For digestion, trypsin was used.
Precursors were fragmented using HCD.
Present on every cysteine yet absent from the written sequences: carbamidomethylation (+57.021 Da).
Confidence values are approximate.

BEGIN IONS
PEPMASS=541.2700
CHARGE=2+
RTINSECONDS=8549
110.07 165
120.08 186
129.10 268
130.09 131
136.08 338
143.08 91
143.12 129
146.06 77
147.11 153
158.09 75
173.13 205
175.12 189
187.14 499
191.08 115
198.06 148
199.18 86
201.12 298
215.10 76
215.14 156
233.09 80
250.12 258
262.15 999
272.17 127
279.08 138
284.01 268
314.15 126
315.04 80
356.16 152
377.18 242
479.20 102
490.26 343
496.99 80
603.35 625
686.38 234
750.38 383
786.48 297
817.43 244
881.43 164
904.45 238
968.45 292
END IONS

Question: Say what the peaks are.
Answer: 158.09 (y1-NH3), 173.13 (a2), 175.12 (y1), 201.12 (b2), 262.15 (y2), 279.08 (int(MM[+15.9949])), 314.15 (b3-H2O), 377.18 (y3), 479.20 (b4), 490.26 (y4), 603.35 (y5), 686.38 (y6-CH4SO), 750.38 (y6), 817.43 (y7-CH4SO), 881.43 (y7), 904.45 (y8-CH4SO), 968.45 (y8)

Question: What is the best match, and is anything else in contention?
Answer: {"LSMM[+15.9949]LLDSR": 0.90}

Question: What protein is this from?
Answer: Nucleolar protein 6 (NOL6, Q9H6R4), residues 443 to 451.

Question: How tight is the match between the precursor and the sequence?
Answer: The calculated m/z comes out at 541.2727, for an error of -4.9 ppm.